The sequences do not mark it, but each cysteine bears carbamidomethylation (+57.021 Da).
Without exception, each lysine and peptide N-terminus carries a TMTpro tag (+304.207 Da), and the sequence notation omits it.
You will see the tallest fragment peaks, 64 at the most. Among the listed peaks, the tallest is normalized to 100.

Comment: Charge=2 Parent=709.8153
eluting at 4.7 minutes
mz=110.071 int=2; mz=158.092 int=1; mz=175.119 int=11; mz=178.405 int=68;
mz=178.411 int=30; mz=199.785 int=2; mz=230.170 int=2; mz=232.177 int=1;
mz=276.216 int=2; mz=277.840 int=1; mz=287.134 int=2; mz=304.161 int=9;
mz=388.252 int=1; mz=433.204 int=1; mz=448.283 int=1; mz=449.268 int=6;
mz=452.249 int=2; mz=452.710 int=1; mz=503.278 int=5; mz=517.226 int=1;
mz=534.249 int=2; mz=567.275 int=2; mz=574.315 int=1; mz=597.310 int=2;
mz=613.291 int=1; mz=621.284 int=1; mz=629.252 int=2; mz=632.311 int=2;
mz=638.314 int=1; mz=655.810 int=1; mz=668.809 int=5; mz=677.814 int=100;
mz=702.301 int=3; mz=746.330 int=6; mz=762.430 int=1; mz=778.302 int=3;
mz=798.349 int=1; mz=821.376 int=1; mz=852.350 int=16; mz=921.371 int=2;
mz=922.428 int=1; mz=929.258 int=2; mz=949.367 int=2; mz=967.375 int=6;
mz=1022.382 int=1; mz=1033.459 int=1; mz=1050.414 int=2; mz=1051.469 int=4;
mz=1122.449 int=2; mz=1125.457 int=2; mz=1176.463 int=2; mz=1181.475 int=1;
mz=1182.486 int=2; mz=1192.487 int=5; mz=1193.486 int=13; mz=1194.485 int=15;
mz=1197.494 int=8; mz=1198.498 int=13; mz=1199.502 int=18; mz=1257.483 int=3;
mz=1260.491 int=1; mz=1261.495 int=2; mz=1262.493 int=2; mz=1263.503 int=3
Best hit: M(ox)DACSTEER - 0.90
PTMs: oxidation on M1
Monoisotopic mass: 1417.6138 Da
Error: +1.6 ppm
Matched intensity: 41%
Bonds covered: 8 of 8
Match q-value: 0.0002
Protein: Secretagogin (SCGN, O76038)
Position in protein: 190-198
Measured neutral mass: 1417.616 Da
Annotated peaks: 175.12 -> y1, 304.16 -> y2, 433.20 -> y3, 534.25 -> y4, 621.28 -> y5, 852.35 -> y7, 967.38 -> y8, 452.25 -> b1, 567.28 -> b2, 638.31 -> b3, 798.35 -> b4, 158.09 -> y1-17, 287.13 -> y2-17, 517.23 -> y4-17, 949.37 -> y8-18, 503.28 -> b2-64, 574.32 -> b3-64, 821.38 -> b5-64, 922.43 -> b6-64, 1051.47 -> b7-64, 677.81 -> parent-64(2+)

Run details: The sample under study is from Homo sapiens. Enzyme used for proteolysis: trypsin. The fragmentation method was HCD, and the measurements were made on Orbitrap Fusion Lumos.